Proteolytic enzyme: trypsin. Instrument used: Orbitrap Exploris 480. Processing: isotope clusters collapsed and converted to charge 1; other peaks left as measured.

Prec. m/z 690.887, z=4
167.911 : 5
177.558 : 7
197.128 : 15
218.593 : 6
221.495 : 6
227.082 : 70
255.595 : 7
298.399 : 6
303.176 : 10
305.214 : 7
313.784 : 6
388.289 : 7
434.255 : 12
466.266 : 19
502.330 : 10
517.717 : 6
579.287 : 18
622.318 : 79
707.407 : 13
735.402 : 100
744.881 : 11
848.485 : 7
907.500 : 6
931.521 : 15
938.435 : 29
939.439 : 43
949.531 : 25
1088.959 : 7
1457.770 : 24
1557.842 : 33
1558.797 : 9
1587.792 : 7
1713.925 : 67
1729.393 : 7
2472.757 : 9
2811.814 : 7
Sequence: [TMTpro]-EMGILTVGVVSK[TMTpro]PFDFEGAR (0.90)
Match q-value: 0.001 | Residues the ladder does not order: M2-G3, V7-V10, S11-K12, P13-D15, F16-E17, G18-R20
Assigned peaks:
167.911 : 5 "?"
177.558 : 7 "?"
197.128 : 15 "?"
218.593 : 6 "?"
221.495 : 6 "?"
227.082 : 70 "?"
255.595 : 7 "?"
298.399 : 6 "?"
303.176 : 10 "y3"
305.214 : 7 "intact tag"
313.784 : 6 "?"
388.289 : 7 "?"
434.255 : 12 "b1"
466.266 : 19 "?"
502.330 : 10 "?"
517.717 : 6 "?"
579.287 : 18 "y5"
622.318 : 79 "b3"
707.407 : 13 "a4"
735.402 : 100 "b4"
744.881 : 11 "?"
848.485 : 7 "b5"
907.500 : 6 "?"
931.521 : 15 "b6-H2O"
938.435 : 29 "y8"
939.439 : 43 "?"
949.531 : 25 "b6"
1088.959 : 7 "?"
1457.770 : 24 "y10"
1557.842 : 33 "?"
1558.797 : 9 "?"
1587.792 : 7 "?"
1713.925 : 67 "?"
1729.393 : 7 "?"
2472.757 : 9 "?"
2811.814 : 7 "?"